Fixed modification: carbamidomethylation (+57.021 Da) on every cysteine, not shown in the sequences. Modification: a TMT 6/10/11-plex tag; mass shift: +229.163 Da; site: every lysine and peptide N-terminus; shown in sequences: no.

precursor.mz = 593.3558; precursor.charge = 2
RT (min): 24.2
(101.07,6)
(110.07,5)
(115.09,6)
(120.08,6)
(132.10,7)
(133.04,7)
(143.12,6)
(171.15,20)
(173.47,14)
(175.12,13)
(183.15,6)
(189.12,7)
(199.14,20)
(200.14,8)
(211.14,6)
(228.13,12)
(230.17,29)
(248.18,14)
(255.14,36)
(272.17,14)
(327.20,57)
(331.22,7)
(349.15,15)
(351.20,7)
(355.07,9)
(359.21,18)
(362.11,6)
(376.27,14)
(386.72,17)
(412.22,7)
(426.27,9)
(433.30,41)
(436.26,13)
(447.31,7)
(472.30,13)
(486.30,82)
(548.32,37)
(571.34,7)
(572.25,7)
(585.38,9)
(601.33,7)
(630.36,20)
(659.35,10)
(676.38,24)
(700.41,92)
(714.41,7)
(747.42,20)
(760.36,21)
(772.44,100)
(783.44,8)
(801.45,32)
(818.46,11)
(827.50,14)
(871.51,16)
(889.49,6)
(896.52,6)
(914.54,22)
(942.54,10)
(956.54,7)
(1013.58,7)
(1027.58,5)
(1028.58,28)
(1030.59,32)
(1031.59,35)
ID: ELLDTLPR
Probability correct: 99%
Chemical formula: C50[13C]4H93N12[15N]O16
Mass error: +0.2 ppm
Bonds covered: 7 of 7
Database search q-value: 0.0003
Protein: Nicotinate-nucleotide pyrophosphorylase [carboxylating] (CTHT_0014810, G0S1U1)
Precursor neutral mass: 1184.697 Da
Annotation: {"b4": 700.41, "y4": 486.30, "y2-NH3": 255.14, "b5": 801.45, "intact tag": 230.17, "b6": 914.54, "b1": 359.21, "y7": 827.50, "y2": 272.17, "b2": 472.30, "y1": 175.12, "b3": 585.38, "b5-H2O": 783.44, "y5": 601.33, "y6": 714.41, "a1": 331.22, "b6-H2O": 896.52}

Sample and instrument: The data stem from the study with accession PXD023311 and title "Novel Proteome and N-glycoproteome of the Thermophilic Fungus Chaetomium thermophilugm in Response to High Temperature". Source species: Thermochaetoides thermophila. Conditions of this sample: strain: CGMCC 3.17990; material: mycelium; medium: CCM medium; time: 3 days growth; temperature: 30, 50 and 55 °C mixed in one TMT set; fraction: 18. Proteins were proteolysed with trypsin. Acquisition: HCD on Q Exactive Plus.